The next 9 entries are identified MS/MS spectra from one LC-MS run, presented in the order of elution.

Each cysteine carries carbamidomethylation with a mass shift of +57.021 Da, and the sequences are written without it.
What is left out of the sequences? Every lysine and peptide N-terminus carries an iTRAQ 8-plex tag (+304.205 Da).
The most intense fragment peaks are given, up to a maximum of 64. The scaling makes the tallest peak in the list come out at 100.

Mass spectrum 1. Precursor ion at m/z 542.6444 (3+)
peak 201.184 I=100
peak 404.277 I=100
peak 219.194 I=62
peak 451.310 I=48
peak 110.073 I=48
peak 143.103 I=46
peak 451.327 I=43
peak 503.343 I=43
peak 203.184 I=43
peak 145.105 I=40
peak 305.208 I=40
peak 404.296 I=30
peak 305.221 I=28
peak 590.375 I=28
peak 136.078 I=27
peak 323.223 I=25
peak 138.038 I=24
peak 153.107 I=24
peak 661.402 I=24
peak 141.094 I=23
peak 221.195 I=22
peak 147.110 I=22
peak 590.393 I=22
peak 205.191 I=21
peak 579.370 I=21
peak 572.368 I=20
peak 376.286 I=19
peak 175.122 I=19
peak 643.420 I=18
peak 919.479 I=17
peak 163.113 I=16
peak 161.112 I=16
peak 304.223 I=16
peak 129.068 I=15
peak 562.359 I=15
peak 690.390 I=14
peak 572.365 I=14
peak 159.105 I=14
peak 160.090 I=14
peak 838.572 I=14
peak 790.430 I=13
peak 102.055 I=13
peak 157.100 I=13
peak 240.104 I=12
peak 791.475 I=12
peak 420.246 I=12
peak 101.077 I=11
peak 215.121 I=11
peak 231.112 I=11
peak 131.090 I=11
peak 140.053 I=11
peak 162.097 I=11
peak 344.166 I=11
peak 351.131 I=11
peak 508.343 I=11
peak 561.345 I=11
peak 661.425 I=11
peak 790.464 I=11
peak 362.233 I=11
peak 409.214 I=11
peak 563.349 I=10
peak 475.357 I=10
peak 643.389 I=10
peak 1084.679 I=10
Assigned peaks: y1 +K 451.310, y2 +Q 579.370, b1 +V 404.277, b2 +V 503.343, b3 +S 590.375, b4 +A 661.425, b5 +E 790.464, b6 +E 919.479, y3-NH3 690.390, b3-H2O 572.368, b4-H2O 643.389, a1 376.286, a2 475.357, immonium E 102.055, cleaved tag 305.208
Sequences that fit: {"VVSAEEQQK": 0.99}
Calculated monoisotopic mass: 1624.9246 Da | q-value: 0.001 | Residues whose order the peaks leave open: none

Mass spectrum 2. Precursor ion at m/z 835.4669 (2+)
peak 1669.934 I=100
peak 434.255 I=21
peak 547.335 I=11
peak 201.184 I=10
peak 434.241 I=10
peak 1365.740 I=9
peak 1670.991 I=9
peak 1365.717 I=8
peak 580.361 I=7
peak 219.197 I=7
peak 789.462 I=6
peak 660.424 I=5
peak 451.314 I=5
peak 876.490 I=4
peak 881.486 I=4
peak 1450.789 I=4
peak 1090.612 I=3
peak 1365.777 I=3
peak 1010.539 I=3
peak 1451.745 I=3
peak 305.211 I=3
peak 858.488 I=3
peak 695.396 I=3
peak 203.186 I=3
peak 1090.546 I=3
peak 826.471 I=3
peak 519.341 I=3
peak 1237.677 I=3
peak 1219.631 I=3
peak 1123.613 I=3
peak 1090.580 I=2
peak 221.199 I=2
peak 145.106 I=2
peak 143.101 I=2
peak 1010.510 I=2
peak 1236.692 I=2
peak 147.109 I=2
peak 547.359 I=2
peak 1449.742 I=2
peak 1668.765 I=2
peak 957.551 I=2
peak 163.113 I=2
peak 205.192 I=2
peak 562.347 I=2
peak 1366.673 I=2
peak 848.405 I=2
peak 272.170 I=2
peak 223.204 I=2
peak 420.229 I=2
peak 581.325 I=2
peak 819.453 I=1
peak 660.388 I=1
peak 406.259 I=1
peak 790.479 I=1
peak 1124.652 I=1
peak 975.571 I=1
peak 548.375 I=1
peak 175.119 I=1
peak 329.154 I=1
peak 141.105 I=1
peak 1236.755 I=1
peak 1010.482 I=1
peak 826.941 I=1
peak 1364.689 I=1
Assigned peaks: y1 +K 451.314, y2 +E 580.361, y3 +D 695.396, y5 +SV 881.486, y6 +E 1010.539, y7 +I 1123.613, y8 +I 1236.692, b1 +E 434.255, b2 +I 547.335, b3 +I 660.424, b4 +E 789.462, b5 +S 876.490, b6 +V 975.571, b7 +D 1090.580, b8 +E 1219.631, y2-H2O 562.347, b5-H2O 858.488, b6-H2O 957.551, a1 406.259, a2 519.341, prec-H2O++ 826.471, prec 1669.934, cleaved tag 305.211
Sequences that fit: {"EIIESVDEK": 0.99}
Calculated monoisotopic mass: 1668.9395 Da | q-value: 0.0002 | Residues whose order the peaks leave open: none

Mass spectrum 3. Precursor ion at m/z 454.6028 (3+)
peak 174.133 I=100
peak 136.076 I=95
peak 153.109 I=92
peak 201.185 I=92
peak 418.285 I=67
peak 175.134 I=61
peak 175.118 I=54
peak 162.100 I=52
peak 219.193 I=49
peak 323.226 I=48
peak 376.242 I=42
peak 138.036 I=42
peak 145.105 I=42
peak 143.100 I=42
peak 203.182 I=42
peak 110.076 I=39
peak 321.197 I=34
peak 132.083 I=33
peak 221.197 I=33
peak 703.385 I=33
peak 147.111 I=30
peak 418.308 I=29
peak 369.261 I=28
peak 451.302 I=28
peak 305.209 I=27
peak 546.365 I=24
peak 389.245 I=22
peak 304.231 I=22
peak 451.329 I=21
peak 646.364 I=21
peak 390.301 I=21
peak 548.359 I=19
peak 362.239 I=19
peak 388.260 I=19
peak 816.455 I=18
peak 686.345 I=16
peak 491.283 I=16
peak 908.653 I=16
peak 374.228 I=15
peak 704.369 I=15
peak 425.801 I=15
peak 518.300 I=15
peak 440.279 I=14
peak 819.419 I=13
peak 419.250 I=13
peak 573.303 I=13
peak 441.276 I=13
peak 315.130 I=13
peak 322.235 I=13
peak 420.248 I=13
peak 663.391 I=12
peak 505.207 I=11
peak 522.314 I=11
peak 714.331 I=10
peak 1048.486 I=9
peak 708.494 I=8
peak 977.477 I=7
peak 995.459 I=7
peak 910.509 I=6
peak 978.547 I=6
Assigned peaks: y1 +R 175.118, y3 +LT 389.245, y4 +E 518.300, y5 +Q 646.364, y6 +G 703.385, y7 +I 816.455, b1 +L 418.308, b2 +Q 546.365, y6-NH3 686.345, a1 390.301
Sequences that fit: {"LQIGQELTR": 0.90}
Calculated monoisotopic mass: 1360.7981 Da | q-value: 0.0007 | Residues whose order the peaks leave open: L7-T8

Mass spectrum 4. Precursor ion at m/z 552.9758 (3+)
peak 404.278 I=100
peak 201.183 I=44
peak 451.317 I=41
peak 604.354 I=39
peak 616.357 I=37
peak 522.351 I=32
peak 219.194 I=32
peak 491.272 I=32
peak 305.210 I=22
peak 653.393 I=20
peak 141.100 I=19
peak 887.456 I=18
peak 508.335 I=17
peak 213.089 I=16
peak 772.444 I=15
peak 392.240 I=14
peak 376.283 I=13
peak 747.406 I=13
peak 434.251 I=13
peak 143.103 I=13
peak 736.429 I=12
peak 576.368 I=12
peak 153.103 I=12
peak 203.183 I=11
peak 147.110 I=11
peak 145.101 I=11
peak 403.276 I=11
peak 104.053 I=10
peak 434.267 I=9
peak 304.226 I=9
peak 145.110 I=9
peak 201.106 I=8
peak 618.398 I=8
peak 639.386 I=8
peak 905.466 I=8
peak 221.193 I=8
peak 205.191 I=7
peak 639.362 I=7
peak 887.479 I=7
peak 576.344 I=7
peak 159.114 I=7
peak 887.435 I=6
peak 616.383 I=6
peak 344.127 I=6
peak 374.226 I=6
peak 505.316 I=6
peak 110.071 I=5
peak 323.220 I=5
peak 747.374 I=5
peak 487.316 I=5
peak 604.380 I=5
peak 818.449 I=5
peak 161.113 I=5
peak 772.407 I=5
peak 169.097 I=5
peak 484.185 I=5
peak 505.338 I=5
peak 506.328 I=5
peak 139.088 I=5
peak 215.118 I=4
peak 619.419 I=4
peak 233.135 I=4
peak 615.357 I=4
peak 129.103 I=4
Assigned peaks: y1 +K 451.317, y2 +A 522.351, y3 +M 653.393, b1 +V 404.278, b3 +PD 616.357, b4 +M 747.406, b5 +A 818.449, b6 +S 905.466, b6-H2O 887.456, a1 376.283, int. PDM 344.127, immonium M 104.053, cleaved tag 305.210
Sequences that fit: {"VPDMASVMAK": 0.99}
Calculated monoisotopic mass: 1655.9200 Da | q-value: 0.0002 | Residues whose order the peaks leave open: P2-D3

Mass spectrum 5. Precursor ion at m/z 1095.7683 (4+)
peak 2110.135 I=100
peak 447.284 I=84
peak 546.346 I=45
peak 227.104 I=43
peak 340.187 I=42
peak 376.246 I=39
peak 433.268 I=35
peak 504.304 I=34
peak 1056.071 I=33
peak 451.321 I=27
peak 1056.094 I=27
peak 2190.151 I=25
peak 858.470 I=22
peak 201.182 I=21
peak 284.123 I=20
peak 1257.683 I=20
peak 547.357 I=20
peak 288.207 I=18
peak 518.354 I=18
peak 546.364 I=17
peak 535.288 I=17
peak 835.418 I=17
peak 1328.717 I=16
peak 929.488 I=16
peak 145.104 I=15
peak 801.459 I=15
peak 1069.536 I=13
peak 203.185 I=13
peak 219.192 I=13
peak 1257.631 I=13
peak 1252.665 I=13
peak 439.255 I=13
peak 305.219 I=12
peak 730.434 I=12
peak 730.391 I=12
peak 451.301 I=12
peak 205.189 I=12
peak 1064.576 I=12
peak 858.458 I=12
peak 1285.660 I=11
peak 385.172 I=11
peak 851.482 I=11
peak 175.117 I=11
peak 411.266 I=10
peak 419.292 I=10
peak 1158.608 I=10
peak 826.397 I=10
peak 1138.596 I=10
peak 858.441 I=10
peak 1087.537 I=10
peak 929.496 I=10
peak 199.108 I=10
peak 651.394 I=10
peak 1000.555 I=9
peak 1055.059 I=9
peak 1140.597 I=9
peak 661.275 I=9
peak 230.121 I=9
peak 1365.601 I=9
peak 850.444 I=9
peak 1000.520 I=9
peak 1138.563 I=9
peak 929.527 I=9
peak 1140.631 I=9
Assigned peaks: y1 +K 451.321, y3 +EA 651.394, y5 +AE 851.482, y8 +ESA 1138.596, y9 +F 1285.660, y13++ 835.418, b1 +Q 433.268, b2 +A 504.304, b4 +PE 730.391, b6 +AG 858.458, b7 +A 929.496, b8 +A 1000.520, b10 +SA 1158.608, b11 +V 1257.683, b12 +A 1328.717, y13-H2O++ 826.397, y18-NH3 2190.151, b10-H2O 1140.597, int. PGE 284.123, int. PEL 340.187, int. PGET 385.172, int. VPEL 439.255
Sequences that fit: {"QAPEAGAASAVAQEENDDDVPELVPGETFESAAEEAK": 0.90}
Calculated monoisotopic mass: 4379.1026 Da | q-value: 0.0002 | Residues whose order the peaks leave open: P3-E4, A5-G6, S9-A10, Q13-V24, P25-T28, E30-A32, A33-E34, E35-A36

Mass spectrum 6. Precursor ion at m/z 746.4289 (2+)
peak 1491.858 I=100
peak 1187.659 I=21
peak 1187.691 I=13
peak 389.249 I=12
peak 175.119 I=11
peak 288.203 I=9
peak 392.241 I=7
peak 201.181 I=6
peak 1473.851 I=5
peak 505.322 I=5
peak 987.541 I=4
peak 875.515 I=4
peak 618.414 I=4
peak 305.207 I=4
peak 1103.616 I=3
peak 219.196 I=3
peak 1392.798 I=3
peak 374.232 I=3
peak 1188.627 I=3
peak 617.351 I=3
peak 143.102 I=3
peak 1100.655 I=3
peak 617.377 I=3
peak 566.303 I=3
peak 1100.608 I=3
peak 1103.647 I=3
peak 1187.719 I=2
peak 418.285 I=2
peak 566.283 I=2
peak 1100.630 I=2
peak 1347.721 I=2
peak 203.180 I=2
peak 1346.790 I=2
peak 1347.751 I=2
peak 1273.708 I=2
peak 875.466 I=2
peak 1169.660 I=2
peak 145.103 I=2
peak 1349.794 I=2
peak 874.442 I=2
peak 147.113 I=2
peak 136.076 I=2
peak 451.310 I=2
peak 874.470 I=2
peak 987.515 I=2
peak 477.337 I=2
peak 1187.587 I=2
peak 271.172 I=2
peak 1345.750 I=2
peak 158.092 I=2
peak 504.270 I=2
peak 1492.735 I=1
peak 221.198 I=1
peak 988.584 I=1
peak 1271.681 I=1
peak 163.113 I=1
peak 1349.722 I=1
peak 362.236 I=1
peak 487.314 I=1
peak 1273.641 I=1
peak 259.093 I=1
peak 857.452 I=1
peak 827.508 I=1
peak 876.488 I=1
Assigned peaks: y1 +R 175.119, y2 +L 288.203, y3 +T 389.249, y4 +D 504.270, y5 +L 617.351, y7 +QE 874.470, y8 +L 987.541, y9 +L 1100.630, b1 +S 392.241, b2 +L 505.322, b3 +L 618.414, b5 +QE 875.515, b6 +L 988.584, b7 +D 1103.616, y1-NH3 158.092, y2-NH3 271.172, y7-NH3 857.452, b2-H2O 487.314, b8-NH3 1187.659, a2 477.337, prec 1491.858, y7 M+1 875.466
Sequences that fit: {"SLLQELDTLR": 0.99}
Calculated monoisotopic mass: 1490.8611 Da | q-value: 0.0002 | Residues whose order the peaks leave open: Q4-E5

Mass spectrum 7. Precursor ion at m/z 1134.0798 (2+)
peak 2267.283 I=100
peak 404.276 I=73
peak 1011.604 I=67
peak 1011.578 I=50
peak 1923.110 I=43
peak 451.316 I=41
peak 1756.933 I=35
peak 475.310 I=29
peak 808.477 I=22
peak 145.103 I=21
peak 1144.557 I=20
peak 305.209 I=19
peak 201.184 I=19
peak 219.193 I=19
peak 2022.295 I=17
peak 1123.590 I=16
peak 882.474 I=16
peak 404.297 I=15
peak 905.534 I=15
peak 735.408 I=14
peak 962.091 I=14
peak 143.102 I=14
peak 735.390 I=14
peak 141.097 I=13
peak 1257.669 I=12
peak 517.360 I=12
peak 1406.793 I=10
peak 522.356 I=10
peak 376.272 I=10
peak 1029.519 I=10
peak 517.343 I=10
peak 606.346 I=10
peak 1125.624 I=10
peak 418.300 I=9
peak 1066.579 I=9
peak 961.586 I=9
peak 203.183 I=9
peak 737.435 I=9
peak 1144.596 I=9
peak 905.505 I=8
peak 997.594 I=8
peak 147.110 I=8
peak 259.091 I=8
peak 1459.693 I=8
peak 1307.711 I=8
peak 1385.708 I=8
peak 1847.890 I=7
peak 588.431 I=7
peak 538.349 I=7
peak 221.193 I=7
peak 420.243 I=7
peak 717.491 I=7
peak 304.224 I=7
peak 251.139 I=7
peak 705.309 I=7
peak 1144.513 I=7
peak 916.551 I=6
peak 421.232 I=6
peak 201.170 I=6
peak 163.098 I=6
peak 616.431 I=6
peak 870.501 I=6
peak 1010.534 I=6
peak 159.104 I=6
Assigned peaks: y1 +K 451.316, y2 +A 522.356, y4 +SQ 737.435, y5 +A 808.477, y7 +SD 1010.534, y10 +FDL 1385.708, b1 +V 404.276, b2 +A 475.310, b3 +M 606.346, b4 +E 735.408, b5 +F 882.474, b6 +F 1029.519, b7 +D 1144.557, b8 +L 1257.669, b10 +SD 1459.693, y6-H2O 905.505, cleaved tag 305.209
Sequences that fit: {"VAMEFFDLSDASQAK": 0.99}
Calculated monoisotopic mass: 2266.1765 Da | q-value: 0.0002 | Residues whose order the peaks leave open: S9-D10, S12-Q13

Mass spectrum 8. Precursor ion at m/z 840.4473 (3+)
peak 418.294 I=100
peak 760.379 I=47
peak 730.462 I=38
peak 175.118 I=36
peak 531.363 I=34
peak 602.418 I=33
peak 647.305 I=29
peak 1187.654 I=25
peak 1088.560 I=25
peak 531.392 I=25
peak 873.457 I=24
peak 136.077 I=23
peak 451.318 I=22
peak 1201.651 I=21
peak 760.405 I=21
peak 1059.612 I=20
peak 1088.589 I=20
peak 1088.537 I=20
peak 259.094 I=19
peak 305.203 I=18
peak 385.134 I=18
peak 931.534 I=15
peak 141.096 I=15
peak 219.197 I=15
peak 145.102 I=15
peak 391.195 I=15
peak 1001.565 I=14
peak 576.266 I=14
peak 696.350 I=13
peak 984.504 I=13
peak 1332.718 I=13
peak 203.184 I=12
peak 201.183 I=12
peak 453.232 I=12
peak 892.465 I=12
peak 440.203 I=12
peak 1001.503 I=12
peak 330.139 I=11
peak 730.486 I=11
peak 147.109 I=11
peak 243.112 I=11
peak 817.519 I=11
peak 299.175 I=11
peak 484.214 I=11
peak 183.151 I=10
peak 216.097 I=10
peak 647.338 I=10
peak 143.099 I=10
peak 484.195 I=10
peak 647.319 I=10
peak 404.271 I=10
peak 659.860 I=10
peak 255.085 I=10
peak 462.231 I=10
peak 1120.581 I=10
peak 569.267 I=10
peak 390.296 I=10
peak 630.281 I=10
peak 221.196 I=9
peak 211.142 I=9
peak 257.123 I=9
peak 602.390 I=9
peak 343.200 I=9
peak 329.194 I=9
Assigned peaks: y1 +R 175.118, y3 +SE 391.195, y4 +A 462.231, y5 +N 576.266, y6 +A 647.305, y7 +L 760.405, y10 +SQI 1088.560, y11 +L 1201.651, y12 +M 1332.718, b1 +I 418.294, b3 +IA 602.418, b4 +Q 730.486, b5 +S 817.519, b6 +N 931.534, b7 +Q 1059.612, b8 +Q 1187.654, y6-NH3 630.281, y9-NH3 984.504, a1 390.296, int. ANA 257.123, int. QSN 330.139
Sequences that fit: {"IIAQSNQQMLSQILANASER": 0.99}
Calculated monoisotopic mass: 2518.3480 Da | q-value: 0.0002 | Residues whose order the peaks leave open: I2-A3, S11-I13, S18-E19

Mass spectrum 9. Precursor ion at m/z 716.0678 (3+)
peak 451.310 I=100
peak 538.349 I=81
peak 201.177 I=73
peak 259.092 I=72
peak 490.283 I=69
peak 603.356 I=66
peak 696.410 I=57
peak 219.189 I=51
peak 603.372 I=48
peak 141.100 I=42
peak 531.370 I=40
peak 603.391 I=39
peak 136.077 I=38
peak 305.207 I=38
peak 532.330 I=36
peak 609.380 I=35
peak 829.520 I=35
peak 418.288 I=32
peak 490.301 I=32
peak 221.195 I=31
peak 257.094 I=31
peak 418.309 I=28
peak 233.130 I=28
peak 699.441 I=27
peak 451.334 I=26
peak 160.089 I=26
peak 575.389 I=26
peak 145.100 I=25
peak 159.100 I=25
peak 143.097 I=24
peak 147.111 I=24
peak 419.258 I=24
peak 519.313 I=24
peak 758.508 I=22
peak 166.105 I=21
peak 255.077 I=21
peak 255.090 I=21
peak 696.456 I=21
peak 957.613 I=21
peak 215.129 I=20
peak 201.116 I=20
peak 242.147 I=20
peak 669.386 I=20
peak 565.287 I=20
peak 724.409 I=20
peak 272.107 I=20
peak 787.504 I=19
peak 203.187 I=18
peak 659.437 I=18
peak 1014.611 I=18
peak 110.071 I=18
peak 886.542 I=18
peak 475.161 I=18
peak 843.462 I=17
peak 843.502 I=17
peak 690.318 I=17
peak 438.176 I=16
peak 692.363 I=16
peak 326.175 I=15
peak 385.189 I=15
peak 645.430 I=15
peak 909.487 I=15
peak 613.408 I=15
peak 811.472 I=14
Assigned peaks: y1 +K 451.310, y3 +SM 669.386, b1 +L 418.288, b2 +L 531.370, b3 +Q 659.437, b4 +Q 787.504, b5 +V 886.542, immonium Y 136.077, cleaved tag 305.207
Sequences that fit: {"LLQQVSNVYQSMK": 0.90}
Calculated monoisotopic mass: 2145.2077 Da | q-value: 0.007 | Residues whose order the peaks leave open: S6-Q10, S11-M12

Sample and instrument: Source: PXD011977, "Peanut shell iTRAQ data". Sample organism: Arachis hypogaea. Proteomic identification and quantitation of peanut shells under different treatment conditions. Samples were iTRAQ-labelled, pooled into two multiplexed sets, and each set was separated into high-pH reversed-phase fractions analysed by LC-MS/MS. Conditions of this sample: run type: fraction series; material: shell; extract: high-pH reversed-phase peptide fraction; itraq channels: mixed treatment conditions. Protein digestion was performed with trypsin. Which instrument? TripleTOF 5600.